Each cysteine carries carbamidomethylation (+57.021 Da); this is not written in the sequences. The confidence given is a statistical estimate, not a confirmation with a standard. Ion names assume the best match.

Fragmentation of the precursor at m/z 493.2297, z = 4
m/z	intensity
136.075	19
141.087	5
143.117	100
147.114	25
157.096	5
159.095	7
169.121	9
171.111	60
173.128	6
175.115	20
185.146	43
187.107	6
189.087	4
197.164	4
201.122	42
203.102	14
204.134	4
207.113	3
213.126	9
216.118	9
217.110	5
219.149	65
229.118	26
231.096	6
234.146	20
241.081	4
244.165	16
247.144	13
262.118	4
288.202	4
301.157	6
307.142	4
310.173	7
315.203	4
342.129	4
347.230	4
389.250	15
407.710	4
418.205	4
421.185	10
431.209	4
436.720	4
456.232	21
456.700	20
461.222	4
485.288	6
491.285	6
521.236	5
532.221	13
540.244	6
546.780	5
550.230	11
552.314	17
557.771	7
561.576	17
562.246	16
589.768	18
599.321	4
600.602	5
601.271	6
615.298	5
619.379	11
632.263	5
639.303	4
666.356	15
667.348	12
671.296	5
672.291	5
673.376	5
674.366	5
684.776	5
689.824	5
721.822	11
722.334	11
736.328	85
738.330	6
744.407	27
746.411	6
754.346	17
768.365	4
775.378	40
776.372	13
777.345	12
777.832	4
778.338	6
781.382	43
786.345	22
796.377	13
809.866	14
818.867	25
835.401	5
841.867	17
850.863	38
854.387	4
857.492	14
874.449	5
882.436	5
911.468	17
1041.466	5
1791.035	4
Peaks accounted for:
147.114	y1
234.146	y2
347.230	y3
491.285	y5
619.379	y6
1041.466	y9
521.236	y9^2
589.768	y10^2
671.296	y11^2
721.822	y12^2
786.345	y13^2
850.863	y14^2
600.602	y15^3
171.111	b2
557.771	y10-CH4SO^2
639.303	y11-CH4SO^2
689.824	y12-CH4SO^2
754.346	y13-CH4SO^2
777.345	y13-H2O^2
777.832	y13-NH3^2
818.867	y14-CH4SO^2
841.867	y14-H2O^2
143.117	a2
136.075	imm Y
778.338	y13-NH3^2+i
Best candidate: VAVEETYHCM[Oxidation]DKGSISK (99%)
Theoretical neutral mass: 1968.8921 Da | Mass error: -1.2 ppm | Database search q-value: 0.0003 | Measured neutral mass: 1968.890 Da

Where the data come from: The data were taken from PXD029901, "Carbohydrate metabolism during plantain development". The origin of the sample is Musa AAB Group. Recorded for this sample: material: fruit pulp; extract: phenol extraction, ammonium acetate precipitation, tryptic digest. The proteins had been digested by trypsin. Instrument of acquisition: Q Exactive.